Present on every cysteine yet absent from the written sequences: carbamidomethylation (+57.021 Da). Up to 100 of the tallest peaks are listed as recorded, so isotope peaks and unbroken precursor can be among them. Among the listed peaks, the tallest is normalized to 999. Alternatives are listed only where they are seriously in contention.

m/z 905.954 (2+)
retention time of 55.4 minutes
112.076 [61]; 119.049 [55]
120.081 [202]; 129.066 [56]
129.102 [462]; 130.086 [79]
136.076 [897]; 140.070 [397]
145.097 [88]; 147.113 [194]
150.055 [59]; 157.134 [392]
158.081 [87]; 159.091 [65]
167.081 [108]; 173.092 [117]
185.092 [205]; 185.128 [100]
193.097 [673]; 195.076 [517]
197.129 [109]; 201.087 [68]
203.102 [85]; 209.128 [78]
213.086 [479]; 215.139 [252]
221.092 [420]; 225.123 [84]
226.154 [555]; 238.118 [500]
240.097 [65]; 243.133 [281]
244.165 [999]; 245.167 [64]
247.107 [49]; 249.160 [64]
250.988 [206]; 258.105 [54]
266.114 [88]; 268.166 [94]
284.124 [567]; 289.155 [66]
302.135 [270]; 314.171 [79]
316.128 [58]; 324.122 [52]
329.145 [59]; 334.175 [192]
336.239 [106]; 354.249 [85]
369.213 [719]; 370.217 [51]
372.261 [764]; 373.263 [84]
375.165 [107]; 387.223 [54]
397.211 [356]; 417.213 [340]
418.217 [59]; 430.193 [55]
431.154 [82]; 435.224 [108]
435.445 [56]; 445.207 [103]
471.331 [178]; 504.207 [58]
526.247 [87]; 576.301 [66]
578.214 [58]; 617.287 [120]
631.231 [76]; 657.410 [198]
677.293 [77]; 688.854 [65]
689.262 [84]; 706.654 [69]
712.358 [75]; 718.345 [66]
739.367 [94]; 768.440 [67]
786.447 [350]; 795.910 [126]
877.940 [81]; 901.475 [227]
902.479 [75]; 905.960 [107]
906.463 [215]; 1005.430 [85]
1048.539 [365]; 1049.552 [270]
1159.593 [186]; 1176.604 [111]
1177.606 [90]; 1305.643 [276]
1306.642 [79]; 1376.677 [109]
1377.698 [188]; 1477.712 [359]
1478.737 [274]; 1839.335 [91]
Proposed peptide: GYLTAEQFDEWVKPK
Confidence: 99%
Next best: nothing close
Modifications: none
Monoisotopic mass: 1809.8938 Da
Intensity explained: 60%
Bond coverage: 13 of 14
From protein: Fumarate hydratase, mitochondrial (FH, P07954)
Location: 490-504
Protein's organism: Homo sapiens
Neutral mass: 1809.893 Da
Order taken from the database: G1-Y2
Assigned peaks:
Imm-F 120.081
y1-H2O 129.102
y1-NH3 130.086
Imm-Y 136.076
internal-TA-CO 145.097
y1 147.113
Imm-W 159.091
internal-TA 173.092
a2 193.097
internal-LT-H2O 197.129
internal-AE 201.087
internal-LT 215.139
b2 221.092
y2-H2O 226.154
y2 244.165
y2 iso1 245.167
internal-TAE-H2O 284.124
internal-TAE 302.135
internal-EW 316.128
internal-AEQ 329.145
b3 334.175
y3-H2O 354.249
y3 372.261
y3 iso1 373.263
b4-H2O 417.213
b4-H2O iso1 418.217
internal-TAEQ 430.193
internal-DEW 431.154
b4 435.224
y4 471.331
b6-H2O 617.287
y5 657.410
y11^2 688.854
y12^2 739.367
y6-H2O 768.440
y6 786.447
y13^2 795.910
y7 901.475
y7 iso1 902.479
y8 1048.539
y8 iso1 1049.552
y9-NH3 1159.593
y9 1176.604
y9 iso1 1177.606
y10 1305.643
y10 iso1 1306.642
y11 1376.677
y12 1477.712

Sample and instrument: The sample analysed here came from Homo sapiens. Precursor fragmentation: HCD.